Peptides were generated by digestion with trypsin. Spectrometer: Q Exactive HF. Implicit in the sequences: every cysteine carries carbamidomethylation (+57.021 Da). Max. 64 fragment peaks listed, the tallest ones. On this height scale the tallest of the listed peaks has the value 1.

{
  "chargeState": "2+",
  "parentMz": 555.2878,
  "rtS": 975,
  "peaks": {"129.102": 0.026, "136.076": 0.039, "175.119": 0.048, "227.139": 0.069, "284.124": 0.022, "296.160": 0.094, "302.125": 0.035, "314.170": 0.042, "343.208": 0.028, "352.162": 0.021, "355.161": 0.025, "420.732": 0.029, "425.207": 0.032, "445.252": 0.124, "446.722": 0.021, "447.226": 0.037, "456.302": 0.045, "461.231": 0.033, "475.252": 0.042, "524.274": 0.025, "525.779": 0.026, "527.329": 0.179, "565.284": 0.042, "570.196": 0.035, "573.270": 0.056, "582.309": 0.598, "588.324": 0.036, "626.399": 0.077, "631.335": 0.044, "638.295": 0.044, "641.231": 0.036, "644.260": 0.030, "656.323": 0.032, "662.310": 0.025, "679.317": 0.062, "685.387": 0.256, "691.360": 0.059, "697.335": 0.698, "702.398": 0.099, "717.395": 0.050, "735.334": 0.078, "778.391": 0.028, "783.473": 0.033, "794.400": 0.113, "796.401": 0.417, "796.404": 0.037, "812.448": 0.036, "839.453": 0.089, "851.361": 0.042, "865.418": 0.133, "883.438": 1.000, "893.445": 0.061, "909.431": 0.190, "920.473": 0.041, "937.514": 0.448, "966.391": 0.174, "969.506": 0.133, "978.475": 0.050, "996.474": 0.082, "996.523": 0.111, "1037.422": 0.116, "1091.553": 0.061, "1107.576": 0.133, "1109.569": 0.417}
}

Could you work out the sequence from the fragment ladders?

The precursor sits at m/z 555.2878 with charge 2+, so the neutral mass is 1108.561 Da.

Stepping through the y ions from the C-terminus, beginning from water plus a proton (19.018):
y1 175.119: +156.101 = R
y ion 445.252: +270.133 = a gap that fits N + R (order open)
y ion 582.309: +137.057 = H
y ion 697.335: +115.026 = D
y ion 796.404: +99.069 = V
y ion 883.438: +87.034 = S
y ion 996.523: +113.085 = L/I
Taking the last y ion from MH+ leaves 113.05 = A with the terminal +42.01

b ions, from the N-terminus, starting at a proton (1.007):
b ion 227.139: +226.132 = a gap (residues unknown)
b ion 314.170: +87.031 = S

So far the sequence reads [+42.0106]-ALSVDH{270.133}R, with masses in place of the unread parts. Mass does not tell L from I, so L stands for either.

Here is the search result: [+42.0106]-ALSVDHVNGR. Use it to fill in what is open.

VNG weighs 270.133, for the gap of 270.133.
The whole peptide comes to 1108.563 Da, against 1108.561 measured.

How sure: 99%
Interpreted peaks: y(8) at 883.438 | y(6) at 697.335 | y(5) at 582.309 | parent at 1109.569 | y(8)-H2O at 865.418 | y(4) at 445.252 | y(9) at 996.523 | b(3)-H2O at 296.160 | b(2) at 227.139 | y(1) at 175.119 | b(3) at 314.170 | y(5)-NH3 at 565.284 | y(7) at 796.404 | y(7)-H2O at 778.391 | VDH internal at 352.162